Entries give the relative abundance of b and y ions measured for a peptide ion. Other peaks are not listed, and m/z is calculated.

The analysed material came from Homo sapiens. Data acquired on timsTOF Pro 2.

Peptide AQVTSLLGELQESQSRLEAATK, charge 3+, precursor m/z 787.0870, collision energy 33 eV
peak_mz=299.17, I=42.9, id=b3
peak_mz=400.22, I=32.0, id=b4
peak_mz=487.25, I=50.2, id=b5
peak_mz=519.28, I=19.6, id=y5
peak_mz=545.80, I=36.1, id=y10(2+)
peak_mz=600.34, I=38.8, id=b6
peak_mz=713.42, I=59.8, id=b7
peak_mz=730.89, I=57.5, id=y13(2+)
peak_mz=795.41, I=41.1, id=y14(2+)
peak_mz=823.92, I=50.7, id=y15(2+)
peak_mz=875.49, I=36.5, id=y8
peak_mz=880.46, I=45.7, id=y16(2+)
peak_mz=899.48, I=32.9, id=b9
peak_mz=937.00, I=58.4, id=y17(2+)
peak_mz=980.52, I=100.0, id=y18(2+)
peak_mz=1012.57, I=30.1, id=b10
peak_mz=1031.04, I=73.5, id=y19(2+)
peak_mz=1080.58, I=91.8, id=y20(2+)
peak_mz=1090.59, I=22.4, id=y10
peak_mz=1269.67, I=24.2, id=b12
peak_mz=1646.83, I=10.5, id=y15

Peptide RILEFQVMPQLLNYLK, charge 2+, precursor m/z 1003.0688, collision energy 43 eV
peak_mz=537.30, I=54.4, id=y4
peak_mz=650.39, I=100.0, id=y5
peak_mz=886.51, I=70.6, id=b7
peak_mz=988.58, I=76.8, id=y8
peak_mz=1017.55, I=45.5, id=b8
peak_mz=1468.83, I=71.4, id=b12

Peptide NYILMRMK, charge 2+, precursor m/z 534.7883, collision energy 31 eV
peak_mz=278.11, I=42.4, id=b2
peak_mz=391.20, I=100.0, id=b3
peak_mz=434.25, I=42.1, id=y3
peak_mz=504.28, I=22.8, id=b4
peak_mz=565.29, I=25.0, id=y4
peak_mz=678.38, I=97.5, id=y5
peak_mz=791.42, I=28.8, id=b6
peak_mz=791.46, I=64.9, id=y6
peak_mz=954.53, I=39.9, id=y7

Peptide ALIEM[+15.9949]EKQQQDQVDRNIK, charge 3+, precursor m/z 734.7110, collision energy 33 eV
peak_mz=298.21, I=31.0, id=b3
peak_mz=372.72, I=82.2, id=y6(2+)
peak_mz=427.26, I=41.4, id=b4
peak_mz=436.75, I=51.2, id=y7(2+)
peak_mz=558.29, I=49.4, id=y9(2+)
peak_mz=622.32, I=100.0, id=y10(2+)
peak_mz=686.35, I=89.1, id=y11(2+)
peak_mz=703.33, I=41.4, id=b6
peak_mz=729.85, I=66.7, id=b12(2+)
peak_mz=744.44, I=30.5, id=y6
peak_mz=779.38, I=35.1, id=b13(2+)
peak_mz=814.92, I=65.5, id=y13(2+)
peak_mz=831.43, I=35.1, id=b7
peak_mz=872.49, I=13.2, id=y7
peak_mz=888.44, I=71.2, id=y14(2+)
peak_mz=952.96, I=14.9, id=y15(2+)
peak_mz=971.97, I=6.3, id=b16(2+)
peak_mz=1009.50, I=41.9, id=y16(2+)
peak_mz=1028.51, I=67.2, id=b17(2+)
peak_mz=1215.60, I=51.2, id=b10

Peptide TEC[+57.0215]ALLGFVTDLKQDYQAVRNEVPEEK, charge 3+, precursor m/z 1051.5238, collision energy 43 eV
peak_mz=462.17, I=35.7, id=b4
peak_mz=502.25, I=77.1, id=y4
peak_mz=575.25, I=57.1, id=b5
peak_mz=688.33, I=40.3, id=b6
peak_mz=731.37, I=56.6, id=y12(2+)
peak_mz=745.35, I=44.4, id=b7
peak_mz=927.95, I=30.1, id=b16(2+)
peak_mz=1027.50, I=100.0, id=b18(2+)
peak_mz=1081.54, I=58.7, id=y18(2+)
peak_mz=1131.07, I=57.1, id=y19(2+)
peak_mz=1170.61, I=24.5, id=y10
peak_mz=1204.61, I=32.2, id=y20(2+)
peak_mz=1233.12, I=50.5, id=y21(2+)
peak_mz=1289.66, I=61.2, id=y22(2+)
peak_mz=1461.73, I=54.6, id=y12

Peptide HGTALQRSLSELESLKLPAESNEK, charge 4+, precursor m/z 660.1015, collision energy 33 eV
peak_mz=387.69, I=64.4, id=y7(2+)
peak_mz=390.20, I=28.8, id=y3
peak_mz=444.23, I=44.9, id=y8(2+)
peak_mz=477.23, I=45.3, id=y4
peak_mz=480.26, I=38.2, id=b5
peak_mz=508.27, I=62.9, id=y9(2+)
peak_mz=590.81, I=63.7, id=b11(2+)
peak_mz=606.27, I=23.6, id=y5
peak_mz=608.32, I=19.8, id=b6
peak_mz=608.33, I=37.8, id=y11(2+)
peak_mz=647.35, I=37.8, id=b12(2+)
peak_mz=677.31, I=51.3, id=y6
peak_mz=711.87, I=66.7, id=b13(2+)
peak_mz=755.39, I=50.2, id=b14(2+)
peak_mz=774.36, I=100.0, id=y7
peak_mz=811.93, I=43.8, id=b15(2+)
peak_mz=837.43, I=41.2, id=y15(2+)
peak_mz=851.45, I=20.2, id=b8
peak_mz=875.98, I=31.1, id=b16(2+)
peak_mz=887.45, I=34.8, id=y8
peak_mz=932.52, I=7.5, id=b17(2+)
peak_mz=937.49, I=26.6, id=y17(2+)
peak_mz=964.53, I=11.2, id=b9
peak_mz=1015.54, I=50.6, id=y9
peak_mz=1016.56, I=15.0, id=b19(2+)
peak_mz=1081.08, I=19.1, id=b20(2+)
peak_mz=1180.61, I=20.6, id=b11
peak_mz=1181.62, I=18.7, id=b22(2+)
peak_mz=1422.73, I=14.2, id=b13
peak_mz=1457.78, I=3.4, id=y13